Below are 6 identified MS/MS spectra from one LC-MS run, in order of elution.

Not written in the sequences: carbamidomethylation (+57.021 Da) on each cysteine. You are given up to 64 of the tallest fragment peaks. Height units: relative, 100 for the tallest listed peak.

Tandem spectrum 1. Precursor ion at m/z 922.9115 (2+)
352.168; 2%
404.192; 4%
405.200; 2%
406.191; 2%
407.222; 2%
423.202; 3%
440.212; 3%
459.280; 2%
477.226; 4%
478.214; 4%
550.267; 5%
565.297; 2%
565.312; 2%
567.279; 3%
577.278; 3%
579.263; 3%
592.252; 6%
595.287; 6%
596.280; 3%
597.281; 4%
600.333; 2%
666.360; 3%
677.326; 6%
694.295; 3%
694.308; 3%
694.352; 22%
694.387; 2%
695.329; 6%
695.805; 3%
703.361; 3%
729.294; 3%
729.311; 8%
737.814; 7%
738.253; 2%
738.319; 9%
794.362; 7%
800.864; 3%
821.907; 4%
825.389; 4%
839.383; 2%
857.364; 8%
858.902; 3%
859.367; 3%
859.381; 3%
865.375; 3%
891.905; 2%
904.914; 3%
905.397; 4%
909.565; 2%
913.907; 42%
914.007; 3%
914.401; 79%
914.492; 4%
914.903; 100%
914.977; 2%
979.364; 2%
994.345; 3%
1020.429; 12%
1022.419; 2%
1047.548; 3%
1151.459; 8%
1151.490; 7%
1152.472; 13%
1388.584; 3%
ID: QELSHVMYQHDAACR, 0.99
Formula: C76H117N25O25S2
Precursor mass error: -0.5 ppm
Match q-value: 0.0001
What each peak is: 914.903 [p-NH3++ 13C] | 914.401 [p-NH3++] | 913.907 [p-H2O++] | 694.352 [b6] | 1020.429 [y8] | 738.319 [y12++ 13C] | 729.311 [y6] | 1151.459 [y9] | 857.364 [y7] | 794.362 [y13++] | 737.814 [y12++] | 592.252 [y5] | 595.287 [b5] | 677.326 [b6-NH3] | 477.226 [y4] | 404.192 [b7-H2O++] | 825.389 [b7] | 694.308 [y11++] | 577.278 [b5-H2O] | 666.360 [a6] | 440.212 [b4-H2O] | 406.191 [y3]

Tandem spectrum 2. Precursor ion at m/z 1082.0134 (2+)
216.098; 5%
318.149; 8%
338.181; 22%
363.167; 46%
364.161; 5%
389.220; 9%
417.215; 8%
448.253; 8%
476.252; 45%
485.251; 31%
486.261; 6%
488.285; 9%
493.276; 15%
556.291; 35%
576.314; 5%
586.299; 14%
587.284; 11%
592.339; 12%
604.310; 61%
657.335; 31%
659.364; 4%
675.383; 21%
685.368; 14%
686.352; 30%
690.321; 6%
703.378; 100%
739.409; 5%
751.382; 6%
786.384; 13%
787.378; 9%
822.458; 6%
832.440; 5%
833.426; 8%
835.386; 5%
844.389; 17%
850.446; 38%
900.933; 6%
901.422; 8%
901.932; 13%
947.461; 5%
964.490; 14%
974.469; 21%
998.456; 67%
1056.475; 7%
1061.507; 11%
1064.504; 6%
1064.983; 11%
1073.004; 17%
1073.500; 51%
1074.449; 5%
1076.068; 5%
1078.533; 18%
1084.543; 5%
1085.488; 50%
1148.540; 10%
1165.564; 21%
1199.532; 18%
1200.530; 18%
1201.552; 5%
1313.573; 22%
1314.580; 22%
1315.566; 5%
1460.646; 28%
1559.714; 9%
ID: SQFLQVFNNSPDETAFYR, 0.99
Formula: C98H139N25O31
Precursor mass error: +2.5 ppm
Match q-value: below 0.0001
What each peak is: 703.378 [b6] | 998.456 [y8] | 604.310 [b5] | 1073.500 [p-NH3++] | 1085.488 [y9] | 363.167 [b3] | 476.252 [b4] | 850.446 [b7] | 556.291 [y4] | 485.251 [y3] | 657.335 [y5] | 686.352 [b6-NH3] | 1460.646 [y12] | 1314.580 [y11 13C] | 338.181 [y2] | 1313.573 [y11] | 1165.564 [b10] | 974.469 [y16++] | 675.383 [a6] | 1078.533 [b9] | 1200.530 [y10 13C] | 1199.532 [y10] | 1073.004 [p-H2O++] | 844.389 [y14++] | 685.368 [b6-H2O] | 586.299 [b5-H2O] | 964.490 [b8] | 786.384 [y6] | 587.284 [b5-NH3] | 1061.507 [b9-NH3] | 1148.540 [b10-NH3] | 389.220 [internal QFL] | 1559.714 [y13] | 488.285 [internal FLQV] | 833.426 [b7-NH3] | 448.253 [a4] | 900.933 [y15++] | 216.098 [b2] | 832.440 [b7-H2O] | 576.314 [a5] | 835.386 [y14-H2O++] | 947.461 [b8-NH3]

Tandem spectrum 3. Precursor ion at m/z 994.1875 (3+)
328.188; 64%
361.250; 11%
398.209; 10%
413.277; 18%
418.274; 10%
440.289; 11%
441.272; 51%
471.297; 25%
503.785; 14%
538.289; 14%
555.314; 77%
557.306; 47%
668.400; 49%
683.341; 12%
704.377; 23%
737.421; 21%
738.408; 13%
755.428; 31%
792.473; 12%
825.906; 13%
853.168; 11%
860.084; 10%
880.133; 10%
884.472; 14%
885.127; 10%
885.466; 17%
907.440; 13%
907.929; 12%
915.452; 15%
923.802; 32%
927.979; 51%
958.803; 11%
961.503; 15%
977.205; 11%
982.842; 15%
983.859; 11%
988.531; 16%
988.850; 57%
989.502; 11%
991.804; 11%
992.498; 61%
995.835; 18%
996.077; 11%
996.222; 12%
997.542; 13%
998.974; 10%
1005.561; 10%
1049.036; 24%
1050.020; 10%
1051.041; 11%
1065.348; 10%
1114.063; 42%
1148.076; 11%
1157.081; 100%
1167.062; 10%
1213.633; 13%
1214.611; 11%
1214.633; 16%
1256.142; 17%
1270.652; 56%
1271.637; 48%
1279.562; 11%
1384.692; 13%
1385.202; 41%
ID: VIDINLSELEPHVNGPFTPDLAHPIDK, 0.90
Formula: C135H210N34O42
Precursor mass error: +2.2 ppm
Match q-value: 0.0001
What each peak is: 1157.081 [y21++] | 555.314 [b5] | 328.188 [b3] | 992.498 [y18++] | 1270.652 [y23++] | 927.979 [y17++] | 441.272 [b4] | 668.400 [b6] | 755.428 [b7] | 1049.036 [y19++] | 704.377 [y13++] | 737.421 [b7-H2O] | 413.277 [a4] | 885.466 [y24+++ 13C] | 538.289 [b5-NH3] | 884.472 [b8] | 738.408 [b7-NH3] | 1213.633 [y22++] | 997.542 [b9] | 1384.692 [y25++] | 1148.076 [y21-H2O++] | 885.127 [y24+++]

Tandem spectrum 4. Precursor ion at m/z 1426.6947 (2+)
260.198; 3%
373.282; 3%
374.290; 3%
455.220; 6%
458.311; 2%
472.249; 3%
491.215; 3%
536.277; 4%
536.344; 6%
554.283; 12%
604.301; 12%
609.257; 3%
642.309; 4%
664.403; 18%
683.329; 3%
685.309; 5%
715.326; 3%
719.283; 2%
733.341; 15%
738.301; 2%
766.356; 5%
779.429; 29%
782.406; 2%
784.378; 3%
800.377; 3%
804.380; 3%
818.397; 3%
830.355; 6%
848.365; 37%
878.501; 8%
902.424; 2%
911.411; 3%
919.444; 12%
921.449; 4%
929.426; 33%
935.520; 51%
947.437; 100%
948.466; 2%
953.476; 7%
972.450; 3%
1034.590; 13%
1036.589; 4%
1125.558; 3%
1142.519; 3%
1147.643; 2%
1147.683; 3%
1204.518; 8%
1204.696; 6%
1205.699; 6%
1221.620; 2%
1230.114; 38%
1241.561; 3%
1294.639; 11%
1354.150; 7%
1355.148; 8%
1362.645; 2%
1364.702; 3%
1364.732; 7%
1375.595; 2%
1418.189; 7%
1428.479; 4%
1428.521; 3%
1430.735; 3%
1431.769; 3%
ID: YTEPIEDVPCGNICGLVGVDQYLIK, 0.99
Formula: C126H198N30O41S2
Precursor mass error: -0.8 ppm
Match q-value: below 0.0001
What each peak is: 947.437 [b8] | 935.520 [y8] | 1230.114 [y22++] | 848.365 [b7] | 929.426 [b8-H2O] | 779.429 [y6] | 664.403 [y5] | 733.341 [b6] | 1034.590 [y9] | 604.301 [b5] | 554.283 [internal PIEDV] | 919.444 [a8] | 1294.639 [y23++] | 878.501 [y7] | 1204.518 [b10] | 953.476 [y17++] | 1418.189 [p-NH3++] | 1364.732 [y12] | 536.344 [y4] | 830.355 [b7-H2O] | 1205.699 [y11 13C] | 1204.696 [y11] | 491.215 [b4] | 1147.683 [y10] | 260.198 [y2] | 373.282 [y3] | 715.326 [b6-H2O] | 1221.620 [y22-NH3++] | 1375.595 [b12]

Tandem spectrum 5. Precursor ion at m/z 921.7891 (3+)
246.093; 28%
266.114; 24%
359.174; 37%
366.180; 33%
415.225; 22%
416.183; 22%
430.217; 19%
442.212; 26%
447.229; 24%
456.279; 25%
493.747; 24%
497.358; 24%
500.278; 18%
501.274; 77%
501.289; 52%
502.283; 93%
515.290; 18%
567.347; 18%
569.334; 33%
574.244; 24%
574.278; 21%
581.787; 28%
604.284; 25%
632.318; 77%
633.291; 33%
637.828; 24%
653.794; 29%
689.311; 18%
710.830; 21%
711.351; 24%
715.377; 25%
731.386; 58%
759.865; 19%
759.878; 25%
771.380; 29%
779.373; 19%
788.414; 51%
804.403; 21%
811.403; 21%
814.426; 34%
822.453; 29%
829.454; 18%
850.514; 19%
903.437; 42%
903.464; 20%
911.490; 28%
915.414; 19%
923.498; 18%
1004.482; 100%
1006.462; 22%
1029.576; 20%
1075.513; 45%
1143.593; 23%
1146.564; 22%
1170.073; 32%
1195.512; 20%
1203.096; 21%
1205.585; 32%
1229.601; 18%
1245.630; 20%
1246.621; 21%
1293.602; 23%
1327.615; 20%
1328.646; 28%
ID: NMITGSSQMDGAILVVAATDGVMPQTR, 0.90
Formula: C114H195N33O40S3
Precursor mass error: +1.9 ppm
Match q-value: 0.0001
What each peak is: 1004.482 [y9] | 632.318 [y5] | 501.274 [y4] | 731.386 [y6] | 788.414 [y7] | 1075.513 [y10] | 903.437 [y8] | 359.174 [b3] | 771.380 [y7-NH3] | 246.093 [b2] | 442.212 [b4-H2O] | 604.284 [b6] | 493.747 [y9-H2O++] | 1146.564 [y11] | 1203.096 [y24++] | 1245.630 [y12]

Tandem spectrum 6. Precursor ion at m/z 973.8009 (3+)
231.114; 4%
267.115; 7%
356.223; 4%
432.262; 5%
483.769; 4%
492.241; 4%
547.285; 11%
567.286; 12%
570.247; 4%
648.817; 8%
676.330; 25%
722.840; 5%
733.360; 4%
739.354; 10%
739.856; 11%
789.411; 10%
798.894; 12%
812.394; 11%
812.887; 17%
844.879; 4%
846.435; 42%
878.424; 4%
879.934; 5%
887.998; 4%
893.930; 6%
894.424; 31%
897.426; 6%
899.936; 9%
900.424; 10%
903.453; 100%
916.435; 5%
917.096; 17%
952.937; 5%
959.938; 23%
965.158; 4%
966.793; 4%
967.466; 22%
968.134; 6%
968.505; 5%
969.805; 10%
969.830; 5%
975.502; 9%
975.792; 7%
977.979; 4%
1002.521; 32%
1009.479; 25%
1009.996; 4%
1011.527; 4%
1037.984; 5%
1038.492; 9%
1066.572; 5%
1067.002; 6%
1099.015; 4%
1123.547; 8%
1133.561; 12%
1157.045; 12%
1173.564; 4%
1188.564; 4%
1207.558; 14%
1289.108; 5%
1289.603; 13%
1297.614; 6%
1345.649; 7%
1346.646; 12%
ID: MVLNGELDHLPEGAFYMVGGIEDVSAR, 0.90
Formula: C128H199N33O41S2
Precursor mass error: -4.6 ppm
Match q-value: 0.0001
What each peak is: 903.453 [y9] | 846.435 [y8] | 1002.521 [y10] | 676.330 [y6] | 1009.479 [b9] | 1133.561 [y11] | 567.286 [y11++] | 547.285 [y5] | 812.394 [b15++] | 789.411 [y7] | 648.817 [y12++] | 968.134 [p-NH3+++] | 893.930 [b16++] | 432.262 [y4] | 231.114 [b2]

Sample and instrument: The origin of the sample is Adineta vaga. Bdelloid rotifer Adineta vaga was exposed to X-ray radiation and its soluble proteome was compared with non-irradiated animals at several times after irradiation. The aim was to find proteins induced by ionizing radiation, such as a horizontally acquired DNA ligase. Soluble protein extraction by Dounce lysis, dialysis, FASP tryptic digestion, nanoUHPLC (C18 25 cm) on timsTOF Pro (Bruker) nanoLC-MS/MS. Recorded for this sample: material: whole animal soluble protein extract. Enzymatic digestion was performed using trypsin. The spectra were recorded on timsTOF Pro.